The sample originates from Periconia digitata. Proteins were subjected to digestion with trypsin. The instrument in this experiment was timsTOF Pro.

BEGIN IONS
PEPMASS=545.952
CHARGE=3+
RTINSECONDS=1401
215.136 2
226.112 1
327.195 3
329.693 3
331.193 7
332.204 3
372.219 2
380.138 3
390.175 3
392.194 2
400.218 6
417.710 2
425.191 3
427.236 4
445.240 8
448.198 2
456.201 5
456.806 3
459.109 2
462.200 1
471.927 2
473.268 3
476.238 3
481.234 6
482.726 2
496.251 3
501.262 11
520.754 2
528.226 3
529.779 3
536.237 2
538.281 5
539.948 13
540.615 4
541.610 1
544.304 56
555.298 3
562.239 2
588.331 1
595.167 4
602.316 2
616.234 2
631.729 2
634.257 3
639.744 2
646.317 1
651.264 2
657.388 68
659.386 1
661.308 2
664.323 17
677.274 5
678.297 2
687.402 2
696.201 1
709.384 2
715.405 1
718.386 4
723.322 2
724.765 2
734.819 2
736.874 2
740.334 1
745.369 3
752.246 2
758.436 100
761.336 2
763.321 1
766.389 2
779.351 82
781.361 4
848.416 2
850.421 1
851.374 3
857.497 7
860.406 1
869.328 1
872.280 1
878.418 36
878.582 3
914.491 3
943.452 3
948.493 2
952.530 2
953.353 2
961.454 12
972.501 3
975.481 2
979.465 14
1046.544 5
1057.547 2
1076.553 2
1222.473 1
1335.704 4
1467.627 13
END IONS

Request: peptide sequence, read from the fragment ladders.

Converting the precursor at m/z 545.952 (3+) to neutral mass gives 1634.834 Da.

y ladder as read from the C-terminus, with water plus a proton (19.018) as the base:
y(n) 331.193: +312.175 = a gap, not read here
y(n) 445.240: +114.047 = N
y(n) 544.304: +99.064 = V
y(n) 657.388: +113.084 = L/I
y(n) 758.436: +101.048 = T
y(n) 857.497: +99.061 = V
y(n) 1335.704: +478.207 = a gap, not read here
From the last y ion to the whole peptide (MH+): 300.14 = tentatively H + Y, or N + W, order unknown

Here is the b series, read from the N-terminus and starting from a proton (1.007):
b(n) 400.218: +399.211 = a gap, not read here
b(n) 501.262: +101.044 = T
b(n) 664.323: +163.061 = Y
b(n) 779.351: +115.028 = D
b(n) 878.418: +99.067 = V
b(n) 979.465: +101.047 = T

From b 400.218, y 1335.704 and the neutral mass: 99.07 = V

These singly charged ions give only part of the sequence: [300.14 Da]VTYDVTLVN[312.175 Da]. Mass does not tell L from I, so L stands for either.

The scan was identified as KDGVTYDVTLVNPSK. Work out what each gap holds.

- KDG: calculated 300.143, observed 300.14
- PSK: calculated 312.180, observed 312.175
The peptide's calculated mass is 1634.852 Da.

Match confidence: 99%
Fragment ions: int. TL 215.136; y3 331.193; a4 372.219; b7++ 390.175; b4 400.218; y4 445.240; a5 473.268; b9-H2O++ 481.234; b5 501.262; prec-H2O+++ 539.948; y5 544.304; b6-H2O 646.317; y6 657.388; b6 664.323; b14++ 745.369; y7 758.436; b7-H2O 761.336; b7 779.351; a8 850.421; y8 857.497; b8-H2O 860.406; b8 878.418; b9-H2O 961.454; b9 979.465; y12 1335.704